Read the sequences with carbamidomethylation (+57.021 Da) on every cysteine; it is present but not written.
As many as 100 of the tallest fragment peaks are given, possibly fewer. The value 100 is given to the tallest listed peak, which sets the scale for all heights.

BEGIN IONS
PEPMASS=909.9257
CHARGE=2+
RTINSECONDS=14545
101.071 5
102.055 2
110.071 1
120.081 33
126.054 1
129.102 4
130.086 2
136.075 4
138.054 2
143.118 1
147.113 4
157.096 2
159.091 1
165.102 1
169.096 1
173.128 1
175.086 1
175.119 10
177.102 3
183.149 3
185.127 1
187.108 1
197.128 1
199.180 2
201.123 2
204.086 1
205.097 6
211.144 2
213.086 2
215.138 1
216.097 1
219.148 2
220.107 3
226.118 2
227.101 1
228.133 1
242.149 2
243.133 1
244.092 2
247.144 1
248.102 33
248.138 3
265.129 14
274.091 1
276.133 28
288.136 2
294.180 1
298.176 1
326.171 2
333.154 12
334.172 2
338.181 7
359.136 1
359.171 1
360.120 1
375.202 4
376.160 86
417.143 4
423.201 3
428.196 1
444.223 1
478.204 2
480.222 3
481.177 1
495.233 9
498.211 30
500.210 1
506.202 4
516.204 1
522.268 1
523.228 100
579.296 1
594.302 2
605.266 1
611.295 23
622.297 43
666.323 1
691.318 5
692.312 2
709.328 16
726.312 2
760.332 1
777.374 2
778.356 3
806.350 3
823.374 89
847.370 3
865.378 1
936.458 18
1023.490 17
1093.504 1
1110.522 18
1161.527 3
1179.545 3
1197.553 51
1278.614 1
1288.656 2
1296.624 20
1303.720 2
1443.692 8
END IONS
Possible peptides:
  (carb)-GFQFVSSSLPDICYR (0.99)
Chemical formula: C81H119N21O25S
Source protein: CCHC-type zinc finger nucleic acid binding protein (CNBP, P62633)
Observed mass: 1817.837 Da
Order not shown by the fragments: G1-F2, P10-D11
Peak labels: Imm-Q 101.071 | Imm-F 120.081 | Imm-Y 136.075 | VS-H2O internal 169.096 | SL-CO internal 173.128 | y1 175.119 | LP-CO internal 183.149 | VS internal 187.108 | SL internal 201.123 | LP internal 211.144 | PD internal 213.086 | FV-CO internal 219.148 | a2 220.107 | FV internal 247.144 | b2 248.102 | FQ-CO internal 248.138 | FQ internal 276.133 | SLP internal 298.176 | LPD internal 326.171 | FVS internal 334.172 | y2 338.181 | b3-NH3 359.136 | QFV internal 375.202 | b3 376.160 | FQF internal 423.201 | a4 495.233 | y3 498.211 | b4-NH3 506.202 | FQFV internal 522.268 | b4 523.228 | a5 594.302 | b5-NH3 605.266 | y4 611.295 | b5 622.297 | b6-H2O 691.318 | b6 709.328 | y13-H2O²⁺ 777.374 | b7-H2O 778.356 | y6-NH3 806.350 | y6 823.374 | b8-H2O 865.378 | y7 936.458 | y8 1023.490 | y9-NH3 1093.504 | y9 1110.522 | y10-H2O 1179.545 | y10 1197.553 | y11-H2O 1278.614 | y11 1296.624 | y12 1443.692

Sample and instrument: Taxon: Homo sapiens. The sample: material: cell line; strain: 59M. Enzyme: trypsin. Fragmentation used: HCD.